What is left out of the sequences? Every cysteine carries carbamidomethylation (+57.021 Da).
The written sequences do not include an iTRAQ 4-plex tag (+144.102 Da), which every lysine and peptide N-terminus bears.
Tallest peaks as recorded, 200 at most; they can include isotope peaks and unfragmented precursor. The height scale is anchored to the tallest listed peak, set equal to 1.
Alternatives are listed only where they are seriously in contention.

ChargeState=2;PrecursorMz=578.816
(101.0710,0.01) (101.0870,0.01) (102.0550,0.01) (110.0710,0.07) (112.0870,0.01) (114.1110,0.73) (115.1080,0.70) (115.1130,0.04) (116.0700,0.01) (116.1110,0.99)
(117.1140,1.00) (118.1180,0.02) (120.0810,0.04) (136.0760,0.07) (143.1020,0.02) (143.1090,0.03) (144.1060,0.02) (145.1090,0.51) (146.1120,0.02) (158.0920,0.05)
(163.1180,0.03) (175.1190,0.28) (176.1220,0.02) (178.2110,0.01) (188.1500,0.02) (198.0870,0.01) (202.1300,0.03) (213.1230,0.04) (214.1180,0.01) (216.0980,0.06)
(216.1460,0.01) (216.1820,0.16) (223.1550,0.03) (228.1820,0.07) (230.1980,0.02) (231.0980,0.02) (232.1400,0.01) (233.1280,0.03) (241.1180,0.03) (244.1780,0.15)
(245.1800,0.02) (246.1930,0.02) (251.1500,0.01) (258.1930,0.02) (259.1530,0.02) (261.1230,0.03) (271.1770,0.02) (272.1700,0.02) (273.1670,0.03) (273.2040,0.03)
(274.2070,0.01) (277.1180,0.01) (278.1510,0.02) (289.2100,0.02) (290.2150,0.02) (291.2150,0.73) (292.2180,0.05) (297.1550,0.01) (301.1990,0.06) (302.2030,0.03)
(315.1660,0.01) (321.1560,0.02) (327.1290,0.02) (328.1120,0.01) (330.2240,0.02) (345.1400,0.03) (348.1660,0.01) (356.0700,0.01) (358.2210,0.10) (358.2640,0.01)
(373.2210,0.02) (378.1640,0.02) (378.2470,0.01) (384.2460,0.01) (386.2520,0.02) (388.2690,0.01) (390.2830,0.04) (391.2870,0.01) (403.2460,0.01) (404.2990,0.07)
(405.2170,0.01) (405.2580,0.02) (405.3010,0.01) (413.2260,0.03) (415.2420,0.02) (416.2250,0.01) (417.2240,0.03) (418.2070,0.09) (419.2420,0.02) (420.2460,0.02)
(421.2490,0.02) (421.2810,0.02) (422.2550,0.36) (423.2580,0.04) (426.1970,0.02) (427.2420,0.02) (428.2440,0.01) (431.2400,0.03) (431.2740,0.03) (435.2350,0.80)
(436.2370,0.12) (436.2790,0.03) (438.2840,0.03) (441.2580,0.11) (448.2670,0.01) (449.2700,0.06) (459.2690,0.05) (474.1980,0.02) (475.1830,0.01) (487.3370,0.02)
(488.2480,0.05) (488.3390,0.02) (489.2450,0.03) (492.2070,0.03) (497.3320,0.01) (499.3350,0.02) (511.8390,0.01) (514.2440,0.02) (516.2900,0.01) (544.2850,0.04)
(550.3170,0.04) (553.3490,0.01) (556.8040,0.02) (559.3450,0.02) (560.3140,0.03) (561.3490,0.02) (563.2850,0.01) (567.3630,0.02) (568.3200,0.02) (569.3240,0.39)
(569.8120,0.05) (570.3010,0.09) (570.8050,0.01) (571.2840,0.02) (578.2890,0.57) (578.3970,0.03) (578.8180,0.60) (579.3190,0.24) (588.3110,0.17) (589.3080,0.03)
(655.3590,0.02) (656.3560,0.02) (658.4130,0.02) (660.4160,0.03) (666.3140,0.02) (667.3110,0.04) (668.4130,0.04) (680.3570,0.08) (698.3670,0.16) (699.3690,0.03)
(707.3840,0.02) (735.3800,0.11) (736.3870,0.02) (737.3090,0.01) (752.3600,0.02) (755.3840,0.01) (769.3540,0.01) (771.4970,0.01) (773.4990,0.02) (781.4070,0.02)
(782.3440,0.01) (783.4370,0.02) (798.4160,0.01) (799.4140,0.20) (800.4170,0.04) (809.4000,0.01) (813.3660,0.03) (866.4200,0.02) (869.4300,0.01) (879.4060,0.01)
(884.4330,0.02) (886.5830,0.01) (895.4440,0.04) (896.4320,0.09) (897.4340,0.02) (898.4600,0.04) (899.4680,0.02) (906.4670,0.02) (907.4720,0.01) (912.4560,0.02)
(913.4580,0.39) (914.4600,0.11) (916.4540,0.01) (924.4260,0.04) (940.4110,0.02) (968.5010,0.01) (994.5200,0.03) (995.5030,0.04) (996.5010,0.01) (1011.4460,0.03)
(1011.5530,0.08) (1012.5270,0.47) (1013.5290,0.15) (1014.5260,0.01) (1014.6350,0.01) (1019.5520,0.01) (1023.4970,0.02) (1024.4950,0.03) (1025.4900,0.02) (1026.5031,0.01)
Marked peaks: 102.0550: Imm-E | 114.1110: reporter ion | 115.1080: reporter ion | 115.1130: reporter ion | 116.1110: reporter ion | 117.1140: reporter ion | 118.1180: reporter ion M+1 | 120.0810: Imm-F | 145.1090: cleaved tag | 146.1120: cleaved tag M+1 | 198.0870: int(NT-H2O) | 216.0980: int(NT) | 216.1820: a1+ | 231.0980: int(TE) | 244.1780: b1+ | 245.1800: b1+ M+1 | 273.2040: y1-H2O+ | 274.2070: y1-H2O+ M+1 | 277.1180: int(EF) | 291.2150: y1+ | 292.2180: y1+ M+1 | 327.1290: int(NTE-H2O) | 330.2240: a2+ | 345.1400: int(NTE) | 358.2210: b2+ | 378.1640: int(TEF) | 422.2550: y2+ | 423.2580: y2+ M+1 | 431.2740: a3+ | 441.2580: b3-H2O+ | 459.2690: b3+ | 492.2070: int(NTEF) | 560.3140: a4+ | 569.3240: y3+ | 569.8120: parent-H2O++ | 570.3010: parent-NH3++ | 570.8050: parent-NH3++ M+1 | 571.2840: b4-NH3+ | 578.8180: parent++ | 579.3190: parent++ M+1 | 588.3110: b4+ | 680.3570: y4-H2O+ | 698.3670: y4+ | 699.3690: y4+ M+1 | 707.3840: a5+ | 735.3800: b5+ | 736.3870: b5+ M+1 | 781.4070: y5-H2O+ | 799.4140: y5+ | 800.4170: y5+ M+1 | 866.4200: b6+ | 895.4440: y6-H2O+ | 896.4320: y6-NH3+ | 897.4340: y6-NH3+ M+1 | 913.4580: y6+ | 914.4600: y6+ M+1
Likeliest peptide: VNTEFMK
Conf.: 99%
Modified residues: only the fixed ones; Calculated mass: 1155.6202 Da; Explained intensity: 62%; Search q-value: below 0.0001; Order not fixed by the main ion series: none

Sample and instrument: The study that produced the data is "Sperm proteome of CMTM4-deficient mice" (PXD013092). Origin (species): Mus musculus. Conditions of this sample: material: sperm; itraq mix: Cmtm4 knockout and wild type. enzyme=trypsin. The peptides were measured on Q Exactive.